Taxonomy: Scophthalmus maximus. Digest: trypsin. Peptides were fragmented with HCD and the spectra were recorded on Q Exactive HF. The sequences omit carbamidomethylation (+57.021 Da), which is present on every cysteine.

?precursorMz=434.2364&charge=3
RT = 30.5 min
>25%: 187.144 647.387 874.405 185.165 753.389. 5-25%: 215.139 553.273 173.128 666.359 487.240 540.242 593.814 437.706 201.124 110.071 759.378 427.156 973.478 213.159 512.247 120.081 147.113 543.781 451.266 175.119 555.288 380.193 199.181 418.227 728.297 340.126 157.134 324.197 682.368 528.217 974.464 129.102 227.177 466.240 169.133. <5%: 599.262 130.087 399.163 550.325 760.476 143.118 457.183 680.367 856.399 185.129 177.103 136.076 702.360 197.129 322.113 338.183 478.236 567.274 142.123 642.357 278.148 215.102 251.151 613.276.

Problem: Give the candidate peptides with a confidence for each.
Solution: TLLVDGFHAAEK
P(correct): 99%
Other possibilities: none close

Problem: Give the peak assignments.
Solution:
  187.144 a2
  874.405 y8
  185.165 internal-LV-CO
  215.139 b2
  487.240 y9(2+)
  437.706 y8(2+)
  110.071 immonium H
  759.378 y7
  973.478 y9
  213.159 internal-LV
  120.081 immonium F
  147.113 y1
  543.781 y10(2+)
  555.288 y5
  380.193 y7(2+)
  199.181 internal-LL-CO
  418.227 y4
  129.102 y1-H2O
  227.177 internal-LL
  130.087 y1-NH3
  457.183 internal-DGFH
  856.399 y8-H2O
  702.360 y6
  197.129 b2-H2O
  478.236 y9-H2O(2+)
  278.148 y5(2+)
  215.102 internal-VD
Apparently also in the isolation window: LSSDHIPVLYR/3 at m/z 433.91, with y1 175.119, b2 201.124, y2 338.183, y3 451.266, b5 540.242, y5 647.387, y6 760.476